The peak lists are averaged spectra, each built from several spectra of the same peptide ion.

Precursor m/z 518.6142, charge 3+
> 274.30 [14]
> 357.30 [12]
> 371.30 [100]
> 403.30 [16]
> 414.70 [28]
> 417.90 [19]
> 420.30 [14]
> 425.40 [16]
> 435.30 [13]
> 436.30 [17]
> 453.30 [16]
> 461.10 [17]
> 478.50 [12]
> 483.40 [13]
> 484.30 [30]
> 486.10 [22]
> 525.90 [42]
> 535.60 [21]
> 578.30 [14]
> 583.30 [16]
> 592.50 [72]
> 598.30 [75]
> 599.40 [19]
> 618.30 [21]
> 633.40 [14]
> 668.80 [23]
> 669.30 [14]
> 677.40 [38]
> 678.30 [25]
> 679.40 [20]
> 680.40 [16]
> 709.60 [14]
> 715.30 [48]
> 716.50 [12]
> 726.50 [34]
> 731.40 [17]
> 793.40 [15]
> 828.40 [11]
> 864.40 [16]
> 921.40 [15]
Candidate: LSSTDPNLQNIPVR, probability 0.99
Mods: none
Elemental formula: C66H112N20O23
Monoisotopic mass: 1552.8209 Da
Intensity explained: 54%
Bonds covered: 8 of 13
Protein: DNA polymerase I (polA, P00582)
Protein positions: 669-682
Protein's organism: Escherichia coli
Order taken from the database: L1-S2, S3-D5, P6-N7, V13-R14
Labelled peaks: 274.30 (y2) | 371.30 (y3) | 484.30 (y4) | 598.30 (y5) | 726.50 (y6) | 420.30 (y7^2) | 525.90 (y9^2) | 677.40 (y12^2) | 715.30 (b7) | 828.40 (b8) | 414.70 (b8^2) | 592.50 (b11^2) | 599.40 (y5+i)

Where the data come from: Sample source (organism): Escherichia coli. Fragmentation technique: CID. Fragment tolerance: 0.5 m/z.